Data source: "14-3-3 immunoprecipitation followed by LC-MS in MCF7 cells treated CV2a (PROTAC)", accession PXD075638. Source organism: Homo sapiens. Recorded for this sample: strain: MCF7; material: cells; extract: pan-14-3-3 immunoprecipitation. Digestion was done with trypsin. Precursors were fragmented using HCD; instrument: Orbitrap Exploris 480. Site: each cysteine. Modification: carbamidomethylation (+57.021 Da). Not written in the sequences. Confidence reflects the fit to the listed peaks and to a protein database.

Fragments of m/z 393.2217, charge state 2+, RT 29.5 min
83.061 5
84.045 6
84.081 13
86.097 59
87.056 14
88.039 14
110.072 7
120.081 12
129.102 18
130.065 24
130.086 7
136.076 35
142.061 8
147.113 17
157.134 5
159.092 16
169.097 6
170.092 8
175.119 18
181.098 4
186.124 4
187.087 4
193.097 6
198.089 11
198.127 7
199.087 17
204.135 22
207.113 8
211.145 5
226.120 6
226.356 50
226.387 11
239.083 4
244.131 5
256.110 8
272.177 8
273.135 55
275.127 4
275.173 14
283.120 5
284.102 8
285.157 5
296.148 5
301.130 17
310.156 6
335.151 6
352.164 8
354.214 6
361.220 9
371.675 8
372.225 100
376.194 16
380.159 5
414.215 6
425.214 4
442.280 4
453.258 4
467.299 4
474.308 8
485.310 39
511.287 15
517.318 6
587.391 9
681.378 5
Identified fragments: y(4) 372.23 | Imm-L/I 86.10 | a(2) 273.14 | y(5) 485.31 | y(2) 204.14 | y(1)-18 129.10 | b(2) 301.13 | y(1) 147.11 | Imm-W 159.09 | a(1) 87.06 | y(3) 275.17 | Imm-K-17 84.08 | b(2)-17 284.10 | y(1)-17 130.09 | internal PA 169.10 | y(4)-18 354.21 | b(3) 414.22 | internal PAG 226.12 | internal IP 211.15 | b(2)-18 283.12 | y(2)-18 186.12
Peptide: NWIPAGK
Reliability: 90%
Modified residues: none
Bonds covered: 5 of 6
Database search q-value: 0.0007
From protein: Homer protein homolog 3 (HOMER3, Q9NSC5)
Protein positions: 26-32
Protein's organism: Homo sapiens
Neutral mass: 784.429 Da